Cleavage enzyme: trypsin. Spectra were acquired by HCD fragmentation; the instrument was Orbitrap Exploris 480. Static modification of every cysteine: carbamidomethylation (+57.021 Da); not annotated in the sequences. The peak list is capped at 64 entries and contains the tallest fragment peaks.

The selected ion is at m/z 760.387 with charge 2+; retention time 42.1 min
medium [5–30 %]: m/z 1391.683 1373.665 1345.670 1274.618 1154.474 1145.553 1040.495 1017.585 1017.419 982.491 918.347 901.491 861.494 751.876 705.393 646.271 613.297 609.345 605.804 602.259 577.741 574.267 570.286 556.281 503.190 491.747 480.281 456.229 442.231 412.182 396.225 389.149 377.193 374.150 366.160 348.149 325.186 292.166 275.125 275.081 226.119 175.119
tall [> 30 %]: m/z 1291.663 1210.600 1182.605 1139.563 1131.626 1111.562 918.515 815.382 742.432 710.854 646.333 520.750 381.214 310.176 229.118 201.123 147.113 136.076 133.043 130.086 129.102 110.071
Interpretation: VECNVGRPQVAYK (0.99)
Molecular formula: C65H106N20O20S | Calculated monoisotopic mass: 1518.7613 Da | Precursor neutral mass: 1518.759 Da | Order taken from the database: P8-Q9
Explained peaks: 129.102 = y1-H2O+; 310.176 = y2+; 147.113 = y1+; 136.076 = immonium Y; 1210.600 = b11+; 918.515 = y8+; 646.333 = y11++; 201.123 = a2+; 130.086 = y1-NH3+; 229.118 = b2+; 1291.663 = y11+; 1182.605 = a11+; 815.382 = b7+; 381.214 = y3+; 1131.626 = y10+; 1111.562 = a10+; 710.854 = y12++; 133.043 = immonium C(cam); 520.750 = b9++; 1139.563 = b10+; 705.393 = y6+; 1373.665 = b12+; 1017.585 = y9+; 1345.670 = a12+; 1040.495 = b9+; 292.166 = y2-H2O+; 389.149 = b3+; 275.081 = int CN; 503.190 = b4+; 570.286 = b10++; 751.876 = precursor-NH3++; 605.804 = b11++; 602.259 = b5+; 901.491 = y8-NH3+; 480.281 = y4+; 396.225 = int PQVA; 226.119 = int PQ; 861.494 = y7+; 374.150 = int CNV; 325.186 = int PQV; 574.267 = a5+